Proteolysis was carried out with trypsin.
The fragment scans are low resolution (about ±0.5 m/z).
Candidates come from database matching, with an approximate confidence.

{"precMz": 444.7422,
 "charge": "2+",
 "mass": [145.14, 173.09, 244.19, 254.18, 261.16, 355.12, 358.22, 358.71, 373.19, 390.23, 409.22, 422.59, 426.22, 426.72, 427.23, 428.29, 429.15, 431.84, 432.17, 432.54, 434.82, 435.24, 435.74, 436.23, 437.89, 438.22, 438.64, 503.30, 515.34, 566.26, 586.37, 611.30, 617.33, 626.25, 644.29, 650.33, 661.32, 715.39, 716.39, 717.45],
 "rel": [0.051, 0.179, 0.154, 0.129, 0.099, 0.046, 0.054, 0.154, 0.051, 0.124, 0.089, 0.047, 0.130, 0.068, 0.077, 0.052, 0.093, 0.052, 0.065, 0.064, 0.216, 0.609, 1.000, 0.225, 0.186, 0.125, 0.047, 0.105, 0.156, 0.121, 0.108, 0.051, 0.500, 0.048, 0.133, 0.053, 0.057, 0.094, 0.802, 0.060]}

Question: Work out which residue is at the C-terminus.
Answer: Lysine, K.

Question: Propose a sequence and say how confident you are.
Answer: ATVNLEGGK
Chance of being right: 99%

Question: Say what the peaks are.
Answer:
145.14: a2
173.09: b2
244.19: a3
254.18: b3-H2O
261.16: y3
358.22: a4
358.71: y7 2+
373.19: y4-NH3
390.23: y4
409.22: y8 2+
435.74: precursor-H2O 2+
503.30: y5
611.30: b6-NH3
617.33: y6
716.39: y7
717.45: y7 isotope

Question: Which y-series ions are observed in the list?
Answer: y3, y4, y5, y6, y7 and y8.

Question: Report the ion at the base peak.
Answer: The peak at m/z 435.74 is precursor-H2O 2+: the whole peptide after loss of water.